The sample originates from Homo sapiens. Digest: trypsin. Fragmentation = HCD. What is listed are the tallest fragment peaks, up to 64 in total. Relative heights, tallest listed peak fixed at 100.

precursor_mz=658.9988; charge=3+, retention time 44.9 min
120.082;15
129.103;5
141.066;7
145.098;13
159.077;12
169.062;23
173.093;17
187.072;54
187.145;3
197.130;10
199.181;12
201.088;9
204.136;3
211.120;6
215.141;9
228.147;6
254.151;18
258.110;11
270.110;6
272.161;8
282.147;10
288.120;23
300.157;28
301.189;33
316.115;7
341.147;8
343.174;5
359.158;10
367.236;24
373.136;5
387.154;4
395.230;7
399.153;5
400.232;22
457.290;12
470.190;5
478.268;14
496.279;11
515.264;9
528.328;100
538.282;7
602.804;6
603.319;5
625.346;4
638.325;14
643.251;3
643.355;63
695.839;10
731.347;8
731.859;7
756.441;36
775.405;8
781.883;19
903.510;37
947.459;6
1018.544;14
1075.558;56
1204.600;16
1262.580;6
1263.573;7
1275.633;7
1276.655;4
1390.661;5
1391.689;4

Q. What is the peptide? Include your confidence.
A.
1. EGLITADAEGDFIDARPGK, 99%

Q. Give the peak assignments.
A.
immonium F	120.082
y1-H2O	129.103
internal TA-CO	145.098
a2	159.077
b2-H2O	169.062
internal TA	173.093
b2	187.072
internal IT-CO	187.145
internal IT-H2O	197.130
internal AE	201.088
y2	204.136
internal IT	215.141
internal AR	228.147
internal ADA	258.110
internal TAD-H2O	270.110
a3	272.161
b3-H2O	282.147
internal TAD	288.120
b3	300.157
y3	301.189
internal DAE	316.115
internal DAR	343.174
internal TADA	359.158
internal DAEG	373.136
internal ADAE	387.154
b4-H2O	395.230
y4	457.290
b5-H2O	496.279
y5	528.328
y10^2+	538.282
y11^2+	602.804
y6-H2O	625.346
y12^2+	638.325
y6	643.355
y13^2+	695.839
y7	756.441
y15^2+	781.883
y8	903.510
y9	1018.544
y10	1075.558
y11	1204.600
y12	1275.633
y13	1390.661

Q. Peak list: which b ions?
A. b2 and b3.

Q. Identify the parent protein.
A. Solute carrier organic anion transporter family member 6A1 (SLCO6A1, Q86UG4), residues 552 to 570.

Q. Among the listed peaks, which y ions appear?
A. y2, y3, y4, y5, y6, y7, y8, y9, y10, y11, y12, y13 and y15.

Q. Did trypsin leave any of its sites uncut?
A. No missed cleavages.